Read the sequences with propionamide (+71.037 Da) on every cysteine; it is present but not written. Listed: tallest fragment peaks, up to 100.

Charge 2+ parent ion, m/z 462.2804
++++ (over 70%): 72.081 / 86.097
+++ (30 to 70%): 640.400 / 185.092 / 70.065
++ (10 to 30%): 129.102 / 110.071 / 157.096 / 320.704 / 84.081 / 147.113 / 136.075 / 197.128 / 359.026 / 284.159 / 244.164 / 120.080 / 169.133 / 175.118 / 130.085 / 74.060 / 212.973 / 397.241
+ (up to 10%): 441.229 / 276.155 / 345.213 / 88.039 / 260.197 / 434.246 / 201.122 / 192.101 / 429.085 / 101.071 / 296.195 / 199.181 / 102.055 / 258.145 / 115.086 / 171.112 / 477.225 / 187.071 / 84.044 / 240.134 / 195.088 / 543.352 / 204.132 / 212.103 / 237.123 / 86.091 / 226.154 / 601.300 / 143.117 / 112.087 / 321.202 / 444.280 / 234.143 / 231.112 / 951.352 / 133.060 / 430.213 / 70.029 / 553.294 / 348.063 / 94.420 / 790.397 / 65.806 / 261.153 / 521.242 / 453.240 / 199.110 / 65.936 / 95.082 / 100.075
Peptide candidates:
1) SPVPVVTPK: high
Molecular formula: C43H74N10O12; Calculated mass: 922.5488 Da; Share of listed intensity explained: 56%; Species: Bos taurus; Measured neutral mass: 922.546 Da; Order not shown by the fragments: S1-P2
Ion assignments: 70.065 imm. P | 72.081 imm. V | 74.060 imm. T | 84.081 imm. K-NH3 | 129.102 y1-H2O | 130.085 y1-NH3 | 147.113 y1 | 157.096 a2 | 169.133 PV-CO internal | 185.092 b2 | 197.128 PV internal | 201.122 VT internal | 226.154 y2-H2O | 244.164 y2 | 284.159 b3 | 296.195 VPV internal | 320.704 y6^2 | 345.213 y3 | 397.241 PVVT internal | 444.280 y4 | 543.352 y5 | 640.400 y6

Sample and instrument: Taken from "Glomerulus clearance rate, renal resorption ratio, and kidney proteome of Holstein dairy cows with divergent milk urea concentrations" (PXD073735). Sample from Bos taurus. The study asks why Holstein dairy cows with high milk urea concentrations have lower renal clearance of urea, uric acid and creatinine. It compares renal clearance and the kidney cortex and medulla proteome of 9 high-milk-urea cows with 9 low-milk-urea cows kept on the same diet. Experimental condition: strain: German Holstein; material: kidney cortex and medulla; medium: total mixed ration, 15% crude protein. Digest: trypsin. Which instrument? Q Exactive HF.